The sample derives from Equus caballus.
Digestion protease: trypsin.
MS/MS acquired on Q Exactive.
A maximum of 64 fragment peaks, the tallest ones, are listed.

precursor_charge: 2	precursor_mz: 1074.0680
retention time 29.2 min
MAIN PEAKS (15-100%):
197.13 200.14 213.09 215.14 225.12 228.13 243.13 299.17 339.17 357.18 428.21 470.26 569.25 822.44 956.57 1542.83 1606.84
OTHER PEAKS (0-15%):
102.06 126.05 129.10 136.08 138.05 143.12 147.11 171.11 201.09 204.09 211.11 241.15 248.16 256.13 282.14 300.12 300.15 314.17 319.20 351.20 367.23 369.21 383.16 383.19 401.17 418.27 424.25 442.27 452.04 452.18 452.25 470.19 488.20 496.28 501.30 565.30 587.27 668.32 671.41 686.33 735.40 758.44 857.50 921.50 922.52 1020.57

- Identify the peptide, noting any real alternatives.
  EINLAPDSTSVVVSGLM[Oxidation]VATK
Confidence: firm

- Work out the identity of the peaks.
  y1	147.11
y2	248.16
y3	319.20
y4	418.27
y5	565.30
y7	735.40
y8	822.44
y9	921.50
y10	1020.57
y16	1606.84
b2	243.13
b3	357.18
b4	470.26
y1-H2O	129.10
y5-CH4SO	501.30
y7-CH4SO	671.41
y8-CH4SO	758.44
y9-CH4SO	857.50
y10-CH4SO	956.57
y16-CH4SO	1542.83
b2-H2O	225.12
b3-H2O	339.17
b4-H2O	452.25
a1	102.06
a2	215.14
a4	442.27
int(GL-CO)	143.12
int(GL)	171.11
int(IN-CO)	200.14
int(PD)	213.09
int(IN)	228.13
int(NLA)	299.17
int(PDS)	300.12
int(PDST)	401.17
int(PDSTS)	488.20
int(PDSTSV)	587.27

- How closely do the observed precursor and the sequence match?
  Taking 1074.0668 as the calculated m/z, the error equals +1.1 ppm.